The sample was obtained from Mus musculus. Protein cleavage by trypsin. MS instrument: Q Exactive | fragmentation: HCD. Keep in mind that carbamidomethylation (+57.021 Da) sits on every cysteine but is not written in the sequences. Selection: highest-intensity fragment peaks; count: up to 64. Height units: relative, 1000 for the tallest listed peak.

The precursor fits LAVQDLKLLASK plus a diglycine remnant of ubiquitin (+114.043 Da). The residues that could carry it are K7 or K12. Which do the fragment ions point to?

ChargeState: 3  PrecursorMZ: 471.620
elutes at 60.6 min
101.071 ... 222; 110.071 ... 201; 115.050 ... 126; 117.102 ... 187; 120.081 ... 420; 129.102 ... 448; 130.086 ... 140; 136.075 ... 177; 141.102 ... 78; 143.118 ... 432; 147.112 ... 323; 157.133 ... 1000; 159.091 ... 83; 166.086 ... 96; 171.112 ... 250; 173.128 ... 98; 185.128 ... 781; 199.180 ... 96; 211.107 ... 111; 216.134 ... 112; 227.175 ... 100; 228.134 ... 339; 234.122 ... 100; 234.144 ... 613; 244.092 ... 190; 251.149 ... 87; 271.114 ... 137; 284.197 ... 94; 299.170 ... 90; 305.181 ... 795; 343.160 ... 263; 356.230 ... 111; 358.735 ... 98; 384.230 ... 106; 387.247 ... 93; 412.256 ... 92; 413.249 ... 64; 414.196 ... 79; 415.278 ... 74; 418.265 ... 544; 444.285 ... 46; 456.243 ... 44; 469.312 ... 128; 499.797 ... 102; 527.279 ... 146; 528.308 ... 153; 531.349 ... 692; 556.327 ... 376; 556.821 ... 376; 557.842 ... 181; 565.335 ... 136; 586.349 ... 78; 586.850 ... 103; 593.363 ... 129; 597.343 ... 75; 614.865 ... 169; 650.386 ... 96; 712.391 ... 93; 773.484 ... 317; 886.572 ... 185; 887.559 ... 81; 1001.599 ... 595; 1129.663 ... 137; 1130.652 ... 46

What is seen for y2 at 234.144, y3 at 305.181 and y5 at 531.349 fits K7 and does not fit K12. So it is K7: LAVQDLK(+114.04)LLASK.

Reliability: firm
Fragment annotation:
immonium Q	101.071
y1-18	129.102
y1-17	130.086
int. AV-28	143.118
y1	147.112
a2	157.133
int. AV	171.112
b2	185.128
int. LL-28	199.180
y2-18	216.134
int. LL	227.175
int. VQ	228.134
y2	234.144
int. QD	244.092
b3	284.197
int. AVQ	299.170
y3	305.181
int. VQD	343.160
int. LK(+114.04)	356.230
y6^2	387.247
b4	412.256
int. AVQD	414.196
y4	418.265
int. VQDL	456.243
int. LK(+114.04)L	469.312
b5	527.279
y5	531.349
y9-18^2	556.327
y9-17^2	556.821
y9^2	565.335
y10^2	614.865
y11^2	650.386
y6	773.484
y7	886.572
y8	1001.599
y9	1129.663